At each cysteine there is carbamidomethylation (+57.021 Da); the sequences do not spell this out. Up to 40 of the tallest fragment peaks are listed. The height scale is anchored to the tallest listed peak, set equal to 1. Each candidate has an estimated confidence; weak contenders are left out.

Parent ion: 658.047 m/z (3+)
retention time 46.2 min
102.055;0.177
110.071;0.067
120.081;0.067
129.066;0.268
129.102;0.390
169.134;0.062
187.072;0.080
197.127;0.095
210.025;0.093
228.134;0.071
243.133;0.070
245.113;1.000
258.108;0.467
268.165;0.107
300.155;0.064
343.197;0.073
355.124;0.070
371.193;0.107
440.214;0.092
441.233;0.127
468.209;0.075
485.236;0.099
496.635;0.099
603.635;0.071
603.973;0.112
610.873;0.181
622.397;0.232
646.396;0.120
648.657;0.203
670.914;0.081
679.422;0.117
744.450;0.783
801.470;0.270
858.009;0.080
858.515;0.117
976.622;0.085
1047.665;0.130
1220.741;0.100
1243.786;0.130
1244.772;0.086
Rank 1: AGELNPVAPKAQKKVPVPE [0.90]
Mods: none
Calculated monoisotopic mass: 1971.1153 Da
Bond coverage: 8 of 18
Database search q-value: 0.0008
Source protein: AP-3 complex subunit delta-1 (AP3D1, O14617)
Taxon: Homo sapiens
Residues the ladder does not order: A1-G2, P6-V7, P9-V15, P16-V17, P18-E19
Peak labels: 102.055 imm. E, 129.066 b2, 169.134 internal-PV-CO, 187.072 internal-GE, 197.127 internal-PV, 228.134 internal-LN, 243.133 internal-EL, 245.113 y2, 258.108 b3, 268.165 internal-PVA, 300.155 internal-GEL, 343.197 a4, 371.193 b4, 441.233 y4, 468.209 b5-NH3, 485.236 b5, 610.873 y11++, 646.396 y12++, 744.450 y14++, 801.470 y15++, 858.009 y16++, 858.515 y16++ iso1, 1220.741 y11

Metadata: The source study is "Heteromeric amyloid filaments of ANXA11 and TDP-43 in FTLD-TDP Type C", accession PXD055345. organism=Homo sapiens. The sample: material: prefrontal cortex, sarkosyl-insoluble filament extract; clinical group: FTLD-TDP type C; extract: sarkosyl-insoluble, chymotrypsin digest; fraction: 4. Digestion protease: chymotrypsin. MS/MS on Q Exactive Plus, fragmentation by HCD.